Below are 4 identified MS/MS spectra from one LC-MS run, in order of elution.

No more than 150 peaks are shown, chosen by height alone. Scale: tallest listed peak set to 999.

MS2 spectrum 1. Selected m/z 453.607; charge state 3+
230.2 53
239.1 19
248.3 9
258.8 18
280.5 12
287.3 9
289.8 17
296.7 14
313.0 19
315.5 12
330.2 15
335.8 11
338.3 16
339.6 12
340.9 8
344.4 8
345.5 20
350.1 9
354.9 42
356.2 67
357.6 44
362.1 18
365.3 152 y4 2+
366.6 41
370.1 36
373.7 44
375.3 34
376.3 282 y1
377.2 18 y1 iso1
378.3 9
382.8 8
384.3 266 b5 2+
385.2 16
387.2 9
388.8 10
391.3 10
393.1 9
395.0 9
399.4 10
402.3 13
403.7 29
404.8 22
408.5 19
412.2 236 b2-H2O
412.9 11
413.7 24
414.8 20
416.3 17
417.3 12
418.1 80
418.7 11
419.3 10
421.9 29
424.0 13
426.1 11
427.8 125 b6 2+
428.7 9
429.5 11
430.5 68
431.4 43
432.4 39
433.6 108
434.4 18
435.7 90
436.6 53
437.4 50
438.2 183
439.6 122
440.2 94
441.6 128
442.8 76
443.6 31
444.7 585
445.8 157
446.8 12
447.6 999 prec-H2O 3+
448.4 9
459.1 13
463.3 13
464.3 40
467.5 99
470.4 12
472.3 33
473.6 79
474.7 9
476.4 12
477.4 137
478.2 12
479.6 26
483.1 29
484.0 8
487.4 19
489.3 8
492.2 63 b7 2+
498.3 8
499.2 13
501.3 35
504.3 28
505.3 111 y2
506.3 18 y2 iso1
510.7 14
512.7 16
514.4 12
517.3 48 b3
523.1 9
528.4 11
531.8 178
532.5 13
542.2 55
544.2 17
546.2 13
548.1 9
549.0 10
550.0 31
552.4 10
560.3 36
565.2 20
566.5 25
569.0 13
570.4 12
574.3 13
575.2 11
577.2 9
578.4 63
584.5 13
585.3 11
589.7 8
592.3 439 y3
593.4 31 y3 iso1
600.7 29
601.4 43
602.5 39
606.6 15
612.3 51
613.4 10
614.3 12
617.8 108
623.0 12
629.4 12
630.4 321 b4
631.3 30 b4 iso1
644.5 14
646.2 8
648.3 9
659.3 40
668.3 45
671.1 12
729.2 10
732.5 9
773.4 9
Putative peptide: (+229.16)-SISIHSEK(+229.16)
Probability: 0.99
Modifications: a TMT 6/10/11-plex tag on the N-terminus and a TMT 6/10/11-plex tag on K8
Source protein: Probable ATP-dependent RNA helicase DDX59 (DDX59, Q5T1V6)
Observed mass: 1357.799 Da

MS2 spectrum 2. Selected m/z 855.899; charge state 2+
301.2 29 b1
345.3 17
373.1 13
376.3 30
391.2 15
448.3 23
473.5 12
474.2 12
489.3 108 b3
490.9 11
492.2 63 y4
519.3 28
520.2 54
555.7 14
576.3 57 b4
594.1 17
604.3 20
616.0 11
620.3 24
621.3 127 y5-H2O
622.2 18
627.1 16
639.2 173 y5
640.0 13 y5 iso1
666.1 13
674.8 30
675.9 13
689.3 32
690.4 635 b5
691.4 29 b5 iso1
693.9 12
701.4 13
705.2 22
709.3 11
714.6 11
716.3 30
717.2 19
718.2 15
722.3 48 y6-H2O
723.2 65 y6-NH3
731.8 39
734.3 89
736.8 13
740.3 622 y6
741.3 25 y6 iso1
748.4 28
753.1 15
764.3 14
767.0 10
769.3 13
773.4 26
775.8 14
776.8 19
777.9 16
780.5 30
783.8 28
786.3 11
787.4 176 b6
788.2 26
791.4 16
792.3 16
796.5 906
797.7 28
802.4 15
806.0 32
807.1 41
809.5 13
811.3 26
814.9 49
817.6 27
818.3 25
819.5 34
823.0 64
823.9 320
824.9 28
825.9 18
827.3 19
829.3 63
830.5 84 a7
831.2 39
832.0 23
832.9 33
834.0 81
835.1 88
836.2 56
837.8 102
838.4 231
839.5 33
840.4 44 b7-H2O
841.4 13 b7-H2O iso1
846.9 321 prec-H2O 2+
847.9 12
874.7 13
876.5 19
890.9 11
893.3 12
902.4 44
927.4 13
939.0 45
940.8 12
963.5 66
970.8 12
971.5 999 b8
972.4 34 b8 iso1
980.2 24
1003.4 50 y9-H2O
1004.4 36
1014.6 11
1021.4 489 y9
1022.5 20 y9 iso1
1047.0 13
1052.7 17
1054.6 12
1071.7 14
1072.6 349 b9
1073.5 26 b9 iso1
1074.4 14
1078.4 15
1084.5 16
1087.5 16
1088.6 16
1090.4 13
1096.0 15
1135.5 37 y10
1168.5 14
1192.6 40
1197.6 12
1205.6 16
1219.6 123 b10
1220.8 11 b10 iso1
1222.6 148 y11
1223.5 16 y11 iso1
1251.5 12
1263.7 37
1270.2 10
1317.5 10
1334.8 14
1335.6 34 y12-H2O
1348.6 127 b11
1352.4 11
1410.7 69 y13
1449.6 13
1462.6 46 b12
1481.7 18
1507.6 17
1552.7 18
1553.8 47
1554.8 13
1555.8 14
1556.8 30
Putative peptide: (+229.16)-AGMSNPALTM(+15.99)ENET
Probability: 0.99
Modifications: a TMT 6/10/11-plex tag on the N-terminus and oxidation on M10
Source protein: Palmitoyltransferase ZDHHC2 (ZDHHC2, Q9UIJ5)
Observed mass: 1709.783 Da

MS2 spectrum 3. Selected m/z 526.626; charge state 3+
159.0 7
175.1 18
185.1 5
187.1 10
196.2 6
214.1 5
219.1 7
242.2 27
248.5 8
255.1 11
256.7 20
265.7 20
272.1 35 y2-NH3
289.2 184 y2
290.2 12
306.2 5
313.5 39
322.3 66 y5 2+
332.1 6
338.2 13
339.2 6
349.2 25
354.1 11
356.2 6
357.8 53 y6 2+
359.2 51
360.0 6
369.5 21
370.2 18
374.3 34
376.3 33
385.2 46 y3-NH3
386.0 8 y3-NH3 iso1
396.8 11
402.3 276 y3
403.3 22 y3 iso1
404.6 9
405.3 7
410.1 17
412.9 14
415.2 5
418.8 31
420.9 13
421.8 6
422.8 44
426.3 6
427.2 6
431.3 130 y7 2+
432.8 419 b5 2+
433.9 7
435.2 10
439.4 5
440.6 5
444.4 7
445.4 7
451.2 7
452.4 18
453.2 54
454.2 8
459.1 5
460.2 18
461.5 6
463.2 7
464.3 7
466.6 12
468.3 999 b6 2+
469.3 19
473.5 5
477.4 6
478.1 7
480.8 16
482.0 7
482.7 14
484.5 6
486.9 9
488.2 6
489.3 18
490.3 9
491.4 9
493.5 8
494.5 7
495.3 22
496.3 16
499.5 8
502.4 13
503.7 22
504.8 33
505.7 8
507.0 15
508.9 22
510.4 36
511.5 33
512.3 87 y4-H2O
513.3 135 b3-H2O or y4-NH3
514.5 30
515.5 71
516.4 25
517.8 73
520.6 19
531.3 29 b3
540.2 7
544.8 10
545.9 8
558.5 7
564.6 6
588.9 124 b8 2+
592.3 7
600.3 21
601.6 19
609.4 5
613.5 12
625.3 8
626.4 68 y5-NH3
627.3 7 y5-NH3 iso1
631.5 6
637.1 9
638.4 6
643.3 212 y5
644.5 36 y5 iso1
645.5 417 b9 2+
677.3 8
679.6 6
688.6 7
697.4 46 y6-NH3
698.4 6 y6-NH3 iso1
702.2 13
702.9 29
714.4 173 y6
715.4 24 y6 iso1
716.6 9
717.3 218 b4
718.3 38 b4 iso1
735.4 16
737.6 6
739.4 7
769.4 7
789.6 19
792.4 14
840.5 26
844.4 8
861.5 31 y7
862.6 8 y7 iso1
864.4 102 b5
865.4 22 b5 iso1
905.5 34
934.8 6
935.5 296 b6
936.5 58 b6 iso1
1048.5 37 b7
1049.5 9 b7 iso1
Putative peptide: (+229.16)-SDVWFALQLNR
Probability: 0.99
Modifications: a TMT 6/10/11-plex tag on the N-terminus
Source protein: Histone-lysine N-methyltransferase EHMT2 (EHMT2, Q96KQ7)
Observed mass: 1576.856 Da

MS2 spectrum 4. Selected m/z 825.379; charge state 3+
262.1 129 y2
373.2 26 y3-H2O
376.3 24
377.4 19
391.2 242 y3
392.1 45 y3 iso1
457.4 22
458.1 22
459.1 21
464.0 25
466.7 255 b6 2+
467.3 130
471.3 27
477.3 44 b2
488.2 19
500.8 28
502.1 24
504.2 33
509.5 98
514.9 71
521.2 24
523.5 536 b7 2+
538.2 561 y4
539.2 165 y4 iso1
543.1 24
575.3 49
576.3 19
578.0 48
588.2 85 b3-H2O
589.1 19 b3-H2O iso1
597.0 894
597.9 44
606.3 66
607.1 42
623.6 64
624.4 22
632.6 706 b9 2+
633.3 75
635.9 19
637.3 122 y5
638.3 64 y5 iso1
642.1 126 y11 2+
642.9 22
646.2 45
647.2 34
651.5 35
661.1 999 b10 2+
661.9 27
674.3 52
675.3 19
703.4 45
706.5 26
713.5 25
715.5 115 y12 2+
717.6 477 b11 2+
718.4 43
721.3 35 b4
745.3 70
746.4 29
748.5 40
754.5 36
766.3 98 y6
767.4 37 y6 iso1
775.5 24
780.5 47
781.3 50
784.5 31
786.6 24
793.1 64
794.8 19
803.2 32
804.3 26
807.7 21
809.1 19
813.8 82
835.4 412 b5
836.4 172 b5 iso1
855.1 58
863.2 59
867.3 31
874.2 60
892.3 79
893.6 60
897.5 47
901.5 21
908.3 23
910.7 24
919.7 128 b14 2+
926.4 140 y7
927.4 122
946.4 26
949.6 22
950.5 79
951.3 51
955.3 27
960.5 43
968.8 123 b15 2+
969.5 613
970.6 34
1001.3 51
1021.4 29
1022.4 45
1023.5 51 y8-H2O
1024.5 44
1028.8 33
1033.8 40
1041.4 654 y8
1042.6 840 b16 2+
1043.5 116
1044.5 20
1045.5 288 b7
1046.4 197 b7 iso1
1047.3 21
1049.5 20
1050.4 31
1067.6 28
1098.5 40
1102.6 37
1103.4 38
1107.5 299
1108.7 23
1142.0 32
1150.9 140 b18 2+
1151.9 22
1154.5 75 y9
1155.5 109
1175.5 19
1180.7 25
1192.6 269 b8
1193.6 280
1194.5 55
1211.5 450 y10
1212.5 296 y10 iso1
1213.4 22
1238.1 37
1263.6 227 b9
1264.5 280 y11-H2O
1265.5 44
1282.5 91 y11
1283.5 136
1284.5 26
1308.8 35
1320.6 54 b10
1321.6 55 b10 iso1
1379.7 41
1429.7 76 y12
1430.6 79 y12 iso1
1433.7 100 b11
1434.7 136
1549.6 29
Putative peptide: (+229.16)-C(+57.02)SEDNPLFAGIDC(+57.02)EVFESR
Probability: 0.99
Modifications: a TMT 6/10/11-plex tag on the N-terminus, carbamidomethylation on C1 and carbamidomethylation on C13
Source protein: Sarcoplasmic/endoplasmic reticulum calcium ATPase 3 (ATP2A3, Q93084)
Observed mass: 2473.115 Da

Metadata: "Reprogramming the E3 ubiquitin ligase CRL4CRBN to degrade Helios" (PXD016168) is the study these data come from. The biological source of the sample is Homo sapiens. Sample conditions: run type: fraction series; strain: Jurkat; material: cells; health: T-cell acute lymphoblastic leukemia cell line; time: 4 hours; tmt channels: vehicle (DMSO) x3, ALV1 1 µM, ALV2 1 µM; fraction: 3. The peptides result from digestion with trypsin. MS instrument: Orbitrap Fusion Lumos | fragmentation: CID. Low-resolution MS/MS; allow 0.5 m/z on fragment masses.